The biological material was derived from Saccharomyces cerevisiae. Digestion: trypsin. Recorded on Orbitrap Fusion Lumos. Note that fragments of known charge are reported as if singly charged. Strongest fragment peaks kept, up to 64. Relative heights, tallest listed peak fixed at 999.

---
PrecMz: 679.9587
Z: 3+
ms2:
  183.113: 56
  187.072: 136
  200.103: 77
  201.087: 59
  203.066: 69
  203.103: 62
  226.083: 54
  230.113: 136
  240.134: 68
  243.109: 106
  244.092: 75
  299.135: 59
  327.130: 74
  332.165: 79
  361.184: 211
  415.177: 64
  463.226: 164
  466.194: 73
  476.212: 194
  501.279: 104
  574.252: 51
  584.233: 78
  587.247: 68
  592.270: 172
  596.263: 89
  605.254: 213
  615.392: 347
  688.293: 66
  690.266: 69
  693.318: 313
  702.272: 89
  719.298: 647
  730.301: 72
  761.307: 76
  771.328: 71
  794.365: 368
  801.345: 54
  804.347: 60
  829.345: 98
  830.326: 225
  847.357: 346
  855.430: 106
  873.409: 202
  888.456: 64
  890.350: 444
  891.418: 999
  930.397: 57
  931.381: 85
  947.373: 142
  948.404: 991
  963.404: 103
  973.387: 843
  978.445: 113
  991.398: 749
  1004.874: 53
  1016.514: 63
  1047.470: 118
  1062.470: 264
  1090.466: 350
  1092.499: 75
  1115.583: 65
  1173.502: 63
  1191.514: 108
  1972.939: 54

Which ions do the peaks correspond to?
internal DA = 187.072, internal AE = 201.087, b2 = 203.066, internal NE-H2O = 226.083, internal TQ = 230.113, internal QN = 243.109, internal NE = 244.092, y3 = 361.184, y7-H2O++ = 415.177, y8-NH3++ = 466.194, y4 = 476.212, y5-H2O = 587.247, b11++ = 596.263, y5 = 605.254, b6 = 690.266, y6-NH3 = 702.272, y6 = 719.298, b7 = 761.307, y7-H2O = 829.345, y7-NH3 = 830.326, y7 = 847.357, b8 = 890.350, y8-H2O = 930.397, y8-NH3 = 931.381, y8 = 948.404, a9 = 963.404, b9-H2O = 973.387, b9 = 991.398, y9 = 1047.470, a10 = 1062.470, b10 = 1090.466, b11-H2O = 1173.502, b11 = 1191.514

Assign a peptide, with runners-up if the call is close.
{"SDTDRDAETVTQNEDADR": 0.99}

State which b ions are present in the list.
b2, b6, b7, b8, b9, b10 and b11.

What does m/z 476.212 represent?
The identity of the m/z 476.212 peak is y4: the last 4 residues (DADR), charge 1+.

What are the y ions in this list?
y3, y4, y5, y6, y7, y8 and y9.

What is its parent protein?
Guanine nucleotide-binding protein alpha-1 subunit (GPA1, P08539), residues 179 to 196.